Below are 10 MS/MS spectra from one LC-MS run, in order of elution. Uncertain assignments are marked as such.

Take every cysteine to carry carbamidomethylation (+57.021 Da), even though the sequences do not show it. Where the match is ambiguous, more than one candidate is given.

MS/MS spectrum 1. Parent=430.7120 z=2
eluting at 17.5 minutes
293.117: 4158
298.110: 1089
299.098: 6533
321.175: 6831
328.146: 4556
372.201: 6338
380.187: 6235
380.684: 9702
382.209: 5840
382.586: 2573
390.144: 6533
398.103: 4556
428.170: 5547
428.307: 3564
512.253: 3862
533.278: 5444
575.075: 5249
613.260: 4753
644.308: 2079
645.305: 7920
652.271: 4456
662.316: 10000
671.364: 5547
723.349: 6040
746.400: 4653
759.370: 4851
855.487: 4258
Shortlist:
* TPEWEAK (prob. 0.98)
Modifications: none | Monoisotopic mass: 859.4076 Da | Taxon: Flavobacterium johnsoniae | Measured neutral mass: 859.409 Da
Matched peaks: 533.278 [y4], 662.316 [y5], 759.370 [y6], 380.187 [y6(2+)], 328.146 [b3], 644.308 [y5-H2O], 613.260 [internal PEWEA]

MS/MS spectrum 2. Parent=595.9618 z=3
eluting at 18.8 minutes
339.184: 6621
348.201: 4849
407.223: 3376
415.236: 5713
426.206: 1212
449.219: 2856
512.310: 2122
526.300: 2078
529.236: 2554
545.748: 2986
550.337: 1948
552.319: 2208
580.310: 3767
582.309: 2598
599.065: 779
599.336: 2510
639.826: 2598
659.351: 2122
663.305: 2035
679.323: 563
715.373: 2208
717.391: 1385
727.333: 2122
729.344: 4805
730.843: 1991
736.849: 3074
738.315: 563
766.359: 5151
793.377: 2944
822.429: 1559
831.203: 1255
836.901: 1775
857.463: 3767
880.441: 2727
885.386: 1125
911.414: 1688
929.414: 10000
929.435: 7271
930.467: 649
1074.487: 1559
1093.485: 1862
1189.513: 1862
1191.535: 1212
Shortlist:
* ISKPGNPYYSNTDTTK (prob. 0.90)
Modifications: none | Monoisotopic mass: 1784.8581 Da | Taxon: Flavobacterium johnsoniae | Measured neutral mass: 1784.864 Da
Matched peaks: 679.323 [y6], 766.359 [y7], 929.414 [y8], 729.344 [y13(2+)], 793.377 [y14(2+)], 836.901 [y15(2+)], 857.463 [b8], 911.414 [y8-H2O], 1074.487 [y9-H2O], 580.310 [b6-NH3], 339.184 [b7-NH3(2+)]

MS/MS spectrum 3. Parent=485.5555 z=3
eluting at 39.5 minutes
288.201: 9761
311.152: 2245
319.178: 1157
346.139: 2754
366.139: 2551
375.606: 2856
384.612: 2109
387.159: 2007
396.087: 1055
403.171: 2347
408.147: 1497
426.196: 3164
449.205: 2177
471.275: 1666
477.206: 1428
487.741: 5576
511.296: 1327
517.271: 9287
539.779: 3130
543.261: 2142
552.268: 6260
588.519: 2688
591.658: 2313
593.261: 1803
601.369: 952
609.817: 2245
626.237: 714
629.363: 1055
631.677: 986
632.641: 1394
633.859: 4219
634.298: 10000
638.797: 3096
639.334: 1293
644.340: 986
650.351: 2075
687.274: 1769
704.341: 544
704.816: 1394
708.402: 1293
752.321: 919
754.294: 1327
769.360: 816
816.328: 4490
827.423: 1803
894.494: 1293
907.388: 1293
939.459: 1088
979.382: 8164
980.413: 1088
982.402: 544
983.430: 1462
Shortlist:
* GMYEDRWGGDIR (prob. 0.90)
Modifications: none | Monoisotopic mass: 1453.6408 Da | Taxon: Flavobacterium johnsoniae | Measured neutral mass: 1453.645 Da
Matched peaks: 288.201 [y2], 517.271 [y5], 487.741 [y8(2+)], 552.268 [y9(2+)], 543.261 [y9-H2O(2+)]

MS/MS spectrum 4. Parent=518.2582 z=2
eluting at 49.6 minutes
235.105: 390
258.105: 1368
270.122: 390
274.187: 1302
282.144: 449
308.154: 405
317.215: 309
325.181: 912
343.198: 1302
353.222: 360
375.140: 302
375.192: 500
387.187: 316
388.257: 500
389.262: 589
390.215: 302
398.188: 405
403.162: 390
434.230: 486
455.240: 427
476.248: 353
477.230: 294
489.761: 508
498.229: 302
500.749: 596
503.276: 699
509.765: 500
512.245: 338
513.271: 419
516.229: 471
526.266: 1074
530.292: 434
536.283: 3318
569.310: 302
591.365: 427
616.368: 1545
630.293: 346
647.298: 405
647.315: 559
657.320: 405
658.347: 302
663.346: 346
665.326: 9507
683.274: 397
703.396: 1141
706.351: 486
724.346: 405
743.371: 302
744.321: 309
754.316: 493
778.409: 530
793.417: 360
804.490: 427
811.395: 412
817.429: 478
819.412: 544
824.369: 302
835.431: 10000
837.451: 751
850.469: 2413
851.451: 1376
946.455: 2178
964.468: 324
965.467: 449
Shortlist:
* AEGIEFDVR (prob. 0.99)
Modifications: none | Monoisotopic mass: 1034.5033 Da | Taxon: Flavobacterium johnsoniae | Measured neutral mass: 1034.502 Da
Matched peaks: 274.187 [y2], 536.283 [y4], 665.326 [y5], 778.409 [y6], 835.431 [y7], 964.468 [y8], 258.105 [b3], 647.298 [b6], 647.315 [y5-H2O], 946.455 [y8-H2O], 744.321 [b7-H2O]
Likely co-fragmented peptide: GQFSLDAVAK (2+), giving 388.257 [y4], 616.368 [y6], 703.396 [y7], 850.469 [y8]

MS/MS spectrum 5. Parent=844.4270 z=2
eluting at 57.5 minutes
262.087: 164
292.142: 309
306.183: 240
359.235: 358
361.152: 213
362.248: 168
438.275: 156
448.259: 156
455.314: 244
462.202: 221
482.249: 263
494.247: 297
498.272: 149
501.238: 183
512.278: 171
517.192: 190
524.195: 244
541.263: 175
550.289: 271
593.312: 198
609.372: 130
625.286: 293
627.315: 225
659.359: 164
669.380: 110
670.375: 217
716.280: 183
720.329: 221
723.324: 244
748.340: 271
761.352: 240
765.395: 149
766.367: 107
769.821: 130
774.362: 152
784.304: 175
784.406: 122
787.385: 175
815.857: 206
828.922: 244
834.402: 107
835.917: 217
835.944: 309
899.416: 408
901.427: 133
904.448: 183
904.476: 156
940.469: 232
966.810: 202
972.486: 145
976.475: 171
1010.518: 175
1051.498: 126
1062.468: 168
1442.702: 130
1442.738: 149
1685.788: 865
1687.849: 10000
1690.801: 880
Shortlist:
* KVDLGNYNDFYIAR (prob. 0.90)
Modifications: none | Monoisotopic mass: 1686.8366 Da | Taxon: Flavobacterium johnsoniae | Measured neutral mass: 1686.839 Da
Matched peaks: 359.235 [y3], 669.380 [y5], 784.406 [y6], 904.448 [b8], 1442.702 [b12], 438.275 [b4-H2O], 501.238 [b9-H2O(2+)], 835.917 [parent-NH3(2+)], 1687.849 [parent]

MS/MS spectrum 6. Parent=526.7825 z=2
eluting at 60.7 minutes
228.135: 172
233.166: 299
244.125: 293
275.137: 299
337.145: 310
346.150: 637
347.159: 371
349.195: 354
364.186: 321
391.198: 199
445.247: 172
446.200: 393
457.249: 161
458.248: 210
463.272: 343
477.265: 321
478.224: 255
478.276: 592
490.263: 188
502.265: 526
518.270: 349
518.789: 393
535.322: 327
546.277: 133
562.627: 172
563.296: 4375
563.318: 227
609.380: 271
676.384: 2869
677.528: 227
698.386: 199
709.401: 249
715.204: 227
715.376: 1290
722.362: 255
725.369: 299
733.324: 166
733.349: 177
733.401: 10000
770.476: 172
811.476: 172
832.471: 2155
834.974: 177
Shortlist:
* GYVGISIMGR (prob. 0.45)
* GYVGISLMGR (prob. 0.45)
Mass alone cannot separate the I and L versions.
Measured neutral mass: 1051.550 Da
Matched peaks for the first candidate: 563.296 [y5], 676.384 [y6], 733.401 [y7], 832.471 [y8], 490.263 [b5], 346.150 [y3-NH3], 518.270 [parent-NH3(2+)], 445.247 [internal ISIM]

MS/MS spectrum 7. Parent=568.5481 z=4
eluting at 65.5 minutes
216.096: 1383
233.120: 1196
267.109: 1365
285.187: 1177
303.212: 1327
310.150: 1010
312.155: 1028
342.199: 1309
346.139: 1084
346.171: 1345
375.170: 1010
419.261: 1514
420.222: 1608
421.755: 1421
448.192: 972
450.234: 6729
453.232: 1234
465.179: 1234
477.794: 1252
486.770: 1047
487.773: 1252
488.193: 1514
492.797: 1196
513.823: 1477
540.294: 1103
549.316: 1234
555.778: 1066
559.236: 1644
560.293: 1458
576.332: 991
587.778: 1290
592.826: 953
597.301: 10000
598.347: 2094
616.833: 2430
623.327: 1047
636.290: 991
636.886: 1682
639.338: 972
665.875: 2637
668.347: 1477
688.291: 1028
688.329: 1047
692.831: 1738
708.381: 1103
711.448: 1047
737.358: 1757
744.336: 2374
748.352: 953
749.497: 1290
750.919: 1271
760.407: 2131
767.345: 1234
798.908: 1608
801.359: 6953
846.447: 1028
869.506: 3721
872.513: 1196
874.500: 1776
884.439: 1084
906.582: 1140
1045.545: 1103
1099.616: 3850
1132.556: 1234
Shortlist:
* GKVEKDVILDPYLGM(ox)FSTSR (prob. 0.90)
Modifications: oxidation on M15 | Monoisotopic mass: 2270.1617 Da | Taxon: Flavobacterium johnsoniae | Measured neutral mass: 2270.163 Da
Matched peaks: 450.234 [y4], 597.301 [y5], 744.336 [y6], 801.359 [y7], 587.778 [y10(2+)], 285.187 [b3], 869.506 [b8], 549.316 [b10(2+)], 346.171 [y3-NH3], 737.358 [y7-CH4SO], 636.290 [y11-H2O(2+)], 692.831 [y12-H2O(2+)], 798.908 [y14-H2O(2+)], 639.338 [b6-H2O]

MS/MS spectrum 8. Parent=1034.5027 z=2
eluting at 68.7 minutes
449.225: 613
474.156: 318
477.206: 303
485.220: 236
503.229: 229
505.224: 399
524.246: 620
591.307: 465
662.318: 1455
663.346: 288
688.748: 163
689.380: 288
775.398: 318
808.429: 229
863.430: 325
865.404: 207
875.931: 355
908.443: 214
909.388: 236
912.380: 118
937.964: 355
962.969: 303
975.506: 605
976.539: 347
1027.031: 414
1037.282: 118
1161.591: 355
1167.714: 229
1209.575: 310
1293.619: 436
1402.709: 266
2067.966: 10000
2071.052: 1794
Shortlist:
* SMVNAYQIDAISIGNGTASR (prob. 0.90)
Modifications: none | Monoisotopic mass: 2067.0055 Da | Taxon: Flavobacterium johnsoniae | Measured neutral mass: 2066.991 Da
Matched peaks: 662.318 [y7], 775.398 [y8], 975.506 [y10], 1161.591 [y12], 1402.709 [y14], 875.931 [y17(2+)], 503.229 [b5], 1293.619 [b12], 485.220 [b5-H2O]

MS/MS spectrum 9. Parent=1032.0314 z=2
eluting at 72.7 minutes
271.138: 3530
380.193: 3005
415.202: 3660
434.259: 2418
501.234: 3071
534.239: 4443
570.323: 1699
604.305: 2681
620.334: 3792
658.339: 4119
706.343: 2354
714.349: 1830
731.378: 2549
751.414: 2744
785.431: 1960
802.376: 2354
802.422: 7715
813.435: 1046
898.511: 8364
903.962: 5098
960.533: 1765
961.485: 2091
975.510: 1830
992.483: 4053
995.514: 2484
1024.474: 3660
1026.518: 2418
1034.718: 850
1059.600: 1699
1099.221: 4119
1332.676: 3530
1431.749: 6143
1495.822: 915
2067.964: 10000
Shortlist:
* ATTMQVVADTFPAGTLSGAPK (prob. 0.60)
Measured neutral mass: 2062.048 Da
Matched peaks: 898.511 [y10], 1332.676 [y14], 1431.749 [y15], 731.378 [b7], 802.422 [b8], 658.339 [y14-NH3(2+)], 714.349 [b7-NH3]

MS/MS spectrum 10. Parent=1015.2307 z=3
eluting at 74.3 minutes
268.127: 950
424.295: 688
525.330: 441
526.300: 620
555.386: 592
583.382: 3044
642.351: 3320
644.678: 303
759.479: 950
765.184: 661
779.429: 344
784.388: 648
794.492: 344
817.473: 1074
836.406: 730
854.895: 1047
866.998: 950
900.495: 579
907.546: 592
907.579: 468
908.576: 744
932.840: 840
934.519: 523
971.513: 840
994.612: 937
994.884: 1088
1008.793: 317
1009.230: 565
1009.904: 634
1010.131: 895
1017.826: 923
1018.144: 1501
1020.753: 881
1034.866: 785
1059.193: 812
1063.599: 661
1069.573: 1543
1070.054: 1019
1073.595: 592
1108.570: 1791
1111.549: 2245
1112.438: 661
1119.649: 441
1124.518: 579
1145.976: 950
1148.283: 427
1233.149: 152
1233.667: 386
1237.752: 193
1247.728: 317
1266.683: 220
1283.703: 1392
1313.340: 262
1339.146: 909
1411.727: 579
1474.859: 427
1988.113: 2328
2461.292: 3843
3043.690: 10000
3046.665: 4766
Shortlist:
* KDLLIPNIPVSGINGTGAPGASAPTLNAGTVK (prob. 0.60)
Measured neutral mass: 3042.670 Da
Matched peaks: 1283.703 [y14], 642.351 [y14(2+)], 1411.727 [y16], 2461.292 [y27], 583.382 [b5], 794.492 [b7], 907.546 [b8], 1247.728 [b12], 1474.859 [b14], 1266.683 [y14-NH3], 1063.599 [b23-H2O(2+)], 555.386 [a5], 1009.230 [parent-H2O(3+)]

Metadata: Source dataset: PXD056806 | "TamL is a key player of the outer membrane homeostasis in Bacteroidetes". This one is from Flavobacterium johnsoniae. The sample: medium: CYE medium. The peptides come from proteins digested with trypsin. Which instrument? timsTOF Pro.